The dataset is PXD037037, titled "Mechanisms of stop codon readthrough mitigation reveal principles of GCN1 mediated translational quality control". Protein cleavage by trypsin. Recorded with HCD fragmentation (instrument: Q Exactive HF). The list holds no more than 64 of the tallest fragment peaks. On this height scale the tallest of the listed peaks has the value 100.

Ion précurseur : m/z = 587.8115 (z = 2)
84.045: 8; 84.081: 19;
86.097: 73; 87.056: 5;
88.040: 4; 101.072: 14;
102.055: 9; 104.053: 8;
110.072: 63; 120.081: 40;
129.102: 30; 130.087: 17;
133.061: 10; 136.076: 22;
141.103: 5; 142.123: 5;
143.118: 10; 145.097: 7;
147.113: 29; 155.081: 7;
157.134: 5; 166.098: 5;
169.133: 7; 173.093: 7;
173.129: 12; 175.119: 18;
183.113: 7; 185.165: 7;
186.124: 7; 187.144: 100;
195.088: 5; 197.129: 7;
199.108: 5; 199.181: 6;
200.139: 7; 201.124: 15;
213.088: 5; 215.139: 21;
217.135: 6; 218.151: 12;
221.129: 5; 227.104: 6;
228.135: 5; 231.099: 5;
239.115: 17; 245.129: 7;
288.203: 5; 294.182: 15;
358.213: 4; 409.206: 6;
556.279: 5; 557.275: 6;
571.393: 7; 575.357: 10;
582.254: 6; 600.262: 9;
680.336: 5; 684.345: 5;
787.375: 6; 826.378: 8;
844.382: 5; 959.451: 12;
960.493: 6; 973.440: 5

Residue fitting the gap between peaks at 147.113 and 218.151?
Between the peaks lies a gap of 71.038, matching alanine (A), for which the residue mass is 71.037.

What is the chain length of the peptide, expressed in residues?
Residue count: 10.

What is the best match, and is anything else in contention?
HTVMMPFLAK
Estimated probability: 99%

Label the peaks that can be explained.
84.081 (Imm-K-NH3) | 86.097 (Imm-L/I) | 104.053 (Imm-M) | 110.072 (Imm-H) | 120.081 (Imm-F) | 129.102 (y1-H2O) | 130.087 (y1-NH3) | 147.113 (y1) | 200.139 (y2-H2O) | 201.124 (y2-NH3) | 218.151 (y2) | 239.115 (b2) | 358.213 (internal PFL) | 575.357 (y5) | 582.254 (b5-H2O) | 600.262 (b5) | 826.378 (b7-H2O) | 844.382 (b7)

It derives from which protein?
Probable coatomer subunit gamma (copg-1, Q22498, Caenorhabditis elegans), residues 389 to 398.

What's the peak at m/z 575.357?
That peak, m/z 575.357, is y5: the last 5 residues (PFLAK), charge 1+.